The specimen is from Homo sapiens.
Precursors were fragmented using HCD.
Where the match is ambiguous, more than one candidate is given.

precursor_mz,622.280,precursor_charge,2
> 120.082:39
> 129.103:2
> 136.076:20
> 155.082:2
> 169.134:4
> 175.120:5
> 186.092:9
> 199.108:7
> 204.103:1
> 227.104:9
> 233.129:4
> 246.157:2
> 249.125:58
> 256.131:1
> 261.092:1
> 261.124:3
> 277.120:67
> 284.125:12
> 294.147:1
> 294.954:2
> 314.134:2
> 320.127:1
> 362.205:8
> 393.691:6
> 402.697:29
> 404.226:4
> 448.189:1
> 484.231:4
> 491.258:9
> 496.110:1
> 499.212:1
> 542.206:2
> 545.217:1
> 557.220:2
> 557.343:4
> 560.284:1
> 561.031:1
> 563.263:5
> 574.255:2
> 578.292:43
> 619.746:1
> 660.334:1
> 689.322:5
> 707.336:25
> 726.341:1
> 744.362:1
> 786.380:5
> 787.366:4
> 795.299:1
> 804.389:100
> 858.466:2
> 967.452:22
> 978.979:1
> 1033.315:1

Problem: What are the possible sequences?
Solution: {"FEYPESSSAAR": "fairly high, 90%"}

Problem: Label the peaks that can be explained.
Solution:
m/z 120.082: F immonium
m/z 136.076: Y immonium
m/z 175.120: y1
m/z 199.108: internal PE-CO
m/z 227.104: internal PE
m/z 233.129: internal YP-CO
m/z 246.157: y2
m/z 249.125: a2
m/z 261.124: internal YP
m/z 277.120: b2
m/z 314.134: internal PES
m/z 393.691: y8-H2O^2
m/z 402.697: y8^2
m/z 404.226: y4
m/z 484.231: y9^2
m/z 491.258: y5
m/z 560.284: y6-H2O
m/z 578.292: y6
m/z 689.322: y7-H2O
m/z 707.336: y7
m/z 786.380: y8-H2O
m/z 787.366: y8-NH3
m/z 804.389: y8
m/z 967.452: y9

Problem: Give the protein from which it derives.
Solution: Potassium voltage-gated channel subfamily A member 10 (KCNA10, Q16322), residues 206 to 216.